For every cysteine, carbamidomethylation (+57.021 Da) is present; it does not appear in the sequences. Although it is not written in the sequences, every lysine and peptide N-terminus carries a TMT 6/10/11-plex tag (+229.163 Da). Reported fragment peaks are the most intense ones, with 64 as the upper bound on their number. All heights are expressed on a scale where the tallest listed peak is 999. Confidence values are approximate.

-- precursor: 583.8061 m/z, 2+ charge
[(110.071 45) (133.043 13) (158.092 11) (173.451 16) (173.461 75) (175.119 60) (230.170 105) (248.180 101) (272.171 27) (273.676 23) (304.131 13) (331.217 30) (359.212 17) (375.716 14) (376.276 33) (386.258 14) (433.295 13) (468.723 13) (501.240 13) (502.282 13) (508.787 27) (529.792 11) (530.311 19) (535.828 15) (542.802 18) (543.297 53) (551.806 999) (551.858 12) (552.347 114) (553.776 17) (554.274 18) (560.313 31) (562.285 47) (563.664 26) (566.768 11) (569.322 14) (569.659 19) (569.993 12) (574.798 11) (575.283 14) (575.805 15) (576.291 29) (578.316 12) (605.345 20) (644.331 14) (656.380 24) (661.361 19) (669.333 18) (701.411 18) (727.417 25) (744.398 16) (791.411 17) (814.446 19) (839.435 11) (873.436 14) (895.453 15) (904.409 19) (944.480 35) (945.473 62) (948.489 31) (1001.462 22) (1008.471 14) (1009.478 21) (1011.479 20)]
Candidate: EM[Oxidation]TLASNR (confidence 90%)
Mods: oxidation on M2
Formula: C44[13C]4H84N13[15N]O17S
Theoretical neutral mass: 1165.5964 Da
Precursor error: +1.1 ppm
Explained intensity: 55%
Cleavages seen: 5 of 7
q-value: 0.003
Protein match: Vacuolar protein sorting-associated protein 37B (VPS37B, Q9H9H4)
Position in protein: 46-53
Organism: Homo sapiens
Fragment ions:
[(110.071 45)(?) (133.043 13)(?) (158.092 11)(y1-NH3) (173.451 16)(?) (173.461 75)(?) (175.119 60)(y1) (230.170 105)(tag ion) (248.180 101)(?) (272.171 27)(?) (273.676 23)(?) (304.131 13)(?) (331.217 30)(a1) (359.212 17)(b1) (375.716 14)(?) (376.276 33)(?) (386.258 14)(?) (433.295 13)(?) (468.723 13)(?) (501.240 13)(?) (502.282 13)(?) (508.787 27)(?) (529.792 11)(?) (530.311 19)(?) (535.828 15)(?) (542.802 18)(?) (543.297 53)(b3-CH4SO) (551.806 999)(precursor-CH4SO++) (551.858 12)(?) (552.347 114)(?) (553.776 17)(?) (554.274 18)(?) (560.313 31)(y5) (562.285 47)(?) (563.664 26)(?) (566.768 11)(?) (569.322 14)(?) (569.659 19)(?) (569.993 12)(?) (574.798 11)(precursor-H2O++) (575.283 14)(?) (575.805 15)(?) (576.291 29)(?) (578.316 12)(?) (605.345 20)(?) (644.331 14)(y6-NH3) (656.380 24)(b4-CH4SO) (661.361 19)(y6) (669.333 18)(?) (701.411 18)(?) (727.417 25)(b5-CH4SO) (744.398 16)(y7-CH4SO) (791.411 17)(b5) (814.446 19)(b6-CH4SO) (839.435 11)(?) (873.436 14)(?) (895.453 15)(?) (904.409 19)(?) (944.480 35)(?) (945.473 62)(?) (948.489 31)(?) (1001.462 22)(?) (1008.471 14)(?) (1009.478 21)(?) (1011.479 20)(?)]

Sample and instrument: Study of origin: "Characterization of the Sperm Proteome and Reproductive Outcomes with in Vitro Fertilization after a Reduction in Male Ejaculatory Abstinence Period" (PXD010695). In terms of species, the sample is from Homo sapiens. Sample conditions: material: sperm from semen; clinical group: normal. The proteins were cleaved with trypsin. Fragmentation: HCD; instrument: Orbitrap Fusion.